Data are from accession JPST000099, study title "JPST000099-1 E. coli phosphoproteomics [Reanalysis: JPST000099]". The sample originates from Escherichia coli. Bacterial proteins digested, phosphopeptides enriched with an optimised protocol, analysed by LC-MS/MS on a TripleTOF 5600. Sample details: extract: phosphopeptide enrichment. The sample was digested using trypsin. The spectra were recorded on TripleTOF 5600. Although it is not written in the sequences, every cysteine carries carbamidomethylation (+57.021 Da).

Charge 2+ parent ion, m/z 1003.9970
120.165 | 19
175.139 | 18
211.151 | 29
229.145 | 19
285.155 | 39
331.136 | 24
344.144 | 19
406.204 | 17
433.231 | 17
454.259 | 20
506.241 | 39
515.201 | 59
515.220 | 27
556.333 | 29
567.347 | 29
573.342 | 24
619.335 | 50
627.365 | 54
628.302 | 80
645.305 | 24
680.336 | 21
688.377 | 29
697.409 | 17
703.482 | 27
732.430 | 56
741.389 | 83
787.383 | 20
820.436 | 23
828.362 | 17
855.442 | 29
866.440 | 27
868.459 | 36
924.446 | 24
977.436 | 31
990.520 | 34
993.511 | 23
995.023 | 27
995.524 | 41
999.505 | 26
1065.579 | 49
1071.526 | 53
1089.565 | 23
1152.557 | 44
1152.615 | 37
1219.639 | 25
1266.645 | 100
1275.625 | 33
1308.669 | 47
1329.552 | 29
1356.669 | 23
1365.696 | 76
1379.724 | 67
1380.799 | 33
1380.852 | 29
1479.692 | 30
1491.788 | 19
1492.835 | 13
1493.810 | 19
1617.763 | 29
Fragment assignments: 1266.645 = y10 | 741.389 = b7 | 628.302 = b6 | 1379.724 = y11 | 515.201 = b5 | 732.430 = y6 | 1071.526 = b10-H2O | 619.335 = y5 | 1065.579 = y8 | 995.524 = prec-H2O 2+ 13C | 285.155 = b3 | 506.241 = y4 | 1152.615 = y9 | 1275.625 = b11 | 855.442 = b8 | 995.023 = prec-H2O 2+ | 924.446 = b9-H2O | 1492.835 = y12
Putative peptide: [Dimethyl]-AANDDLLNSFWLLDSEK[Dimethyl]
How sure: high, 90%
Runners-up: none
Mods: dimethylation on the N-terminus and dimethylation on K17; Calculated mass: 2005.9997 Da; Precursor mass error: -10.1 ppm; Bonds covered: 9 of 16; Species: Escherichia coli